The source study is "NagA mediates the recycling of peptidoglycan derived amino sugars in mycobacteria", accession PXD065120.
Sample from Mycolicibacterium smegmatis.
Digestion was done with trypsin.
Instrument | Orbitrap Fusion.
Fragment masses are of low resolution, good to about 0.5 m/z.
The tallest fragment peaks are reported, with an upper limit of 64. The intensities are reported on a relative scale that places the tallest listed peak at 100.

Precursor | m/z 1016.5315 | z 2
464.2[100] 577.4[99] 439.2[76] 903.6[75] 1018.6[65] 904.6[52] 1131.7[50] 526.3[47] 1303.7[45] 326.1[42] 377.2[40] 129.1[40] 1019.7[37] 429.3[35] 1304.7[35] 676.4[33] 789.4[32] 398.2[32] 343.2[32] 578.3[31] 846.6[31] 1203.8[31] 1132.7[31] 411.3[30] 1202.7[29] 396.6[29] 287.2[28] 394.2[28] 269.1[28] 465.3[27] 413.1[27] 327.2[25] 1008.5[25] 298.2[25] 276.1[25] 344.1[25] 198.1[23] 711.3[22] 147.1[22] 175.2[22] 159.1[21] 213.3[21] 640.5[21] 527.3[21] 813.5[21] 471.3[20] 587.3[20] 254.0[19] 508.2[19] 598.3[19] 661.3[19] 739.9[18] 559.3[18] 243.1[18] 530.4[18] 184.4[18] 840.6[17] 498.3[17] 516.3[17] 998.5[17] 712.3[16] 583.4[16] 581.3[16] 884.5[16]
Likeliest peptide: GAGTGLSGGATAIDGGLVLSTEK (0.99)
Chemical formula: C85H146N24O33
Calculated mass: 2031.0484 Da
Intensity explained: 64%
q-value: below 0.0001
From protein: Glycolate oxidase FAD-linked subunit (MSMEI_4909, I7FRG0)
Location: 71-93
Order taken from the database: G1-A2, G3-T4, G5-A10
Annotated peaks:
129.1 b2+
147.1 y1+
269.1 b4-H2O+
276.1 y2+
287.2 b4+
326.1 b5-H2O+
377.2 y3+
429.3 a6+
439.2 b6-H2O+
464.2 y4+
465.3 y4+ 13C
516.3 a7+
526.3 b7-H2O+
527.3 b7-H2O+ 13C
559.3 y5-H2O+
577.4 y5+
578.3 y5+ 13C
583.4 b8-H2O+
640.5 b9-H2O+
676.4 y6+
711.3 b10-H2O+
789.4 y7+
846.6 y8+
903.6 y9+
904.6 y9+ 13C
1018.6 y10+
1019.7 y10+ 13C
1131.7 y11+
1132.7 y11+ 13C
1202.7 y12+
1303.7 y13+
1304.7 y13+ 13C